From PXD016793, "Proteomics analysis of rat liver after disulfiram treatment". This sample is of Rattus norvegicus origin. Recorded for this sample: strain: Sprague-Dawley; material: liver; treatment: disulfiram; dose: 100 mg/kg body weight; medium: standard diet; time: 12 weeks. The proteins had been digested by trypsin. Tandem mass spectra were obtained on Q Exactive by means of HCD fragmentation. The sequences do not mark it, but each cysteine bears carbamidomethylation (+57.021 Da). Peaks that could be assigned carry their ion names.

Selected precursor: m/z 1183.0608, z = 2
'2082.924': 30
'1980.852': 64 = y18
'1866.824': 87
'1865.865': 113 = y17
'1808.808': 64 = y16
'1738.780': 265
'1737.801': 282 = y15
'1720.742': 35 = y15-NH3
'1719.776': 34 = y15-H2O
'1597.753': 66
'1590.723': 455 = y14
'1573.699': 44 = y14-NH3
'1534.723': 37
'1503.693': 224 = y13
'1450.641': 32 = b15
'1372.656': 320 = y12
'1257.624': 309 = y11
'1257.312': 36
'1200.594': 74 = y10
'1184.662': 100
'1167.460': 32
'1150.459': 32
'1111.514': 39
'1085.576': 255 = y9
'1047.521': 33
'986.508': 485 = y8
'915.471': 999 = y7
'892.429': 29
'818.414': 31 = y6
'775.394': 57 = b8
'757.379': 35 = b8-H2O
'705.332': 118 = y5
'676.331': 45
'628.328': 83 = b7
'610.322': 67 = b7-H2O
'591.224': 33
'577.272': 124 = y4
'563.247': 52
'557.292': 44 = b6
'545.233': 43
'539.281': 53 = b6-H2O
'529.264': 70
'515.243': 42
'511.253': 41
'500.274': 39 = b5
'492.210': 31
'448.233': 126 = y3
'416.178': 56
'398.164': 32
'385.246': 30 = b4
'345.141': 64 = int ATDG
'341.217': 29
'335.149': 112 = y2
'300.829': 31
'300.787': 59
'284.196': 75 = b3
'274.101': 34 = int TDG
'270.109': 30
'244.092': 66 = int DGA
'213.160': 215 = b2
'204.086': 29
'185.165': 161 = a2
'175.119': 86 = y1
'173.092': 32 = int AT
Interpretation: LVATDGAFSMDGDVAPLQEICR, 99%
Molecular formula: C100H161N27O35S2
Monoisotopic mass: 2364.1090 Da
Bonds covered: 20 of 21
Protein's organism: Rattus norvegicus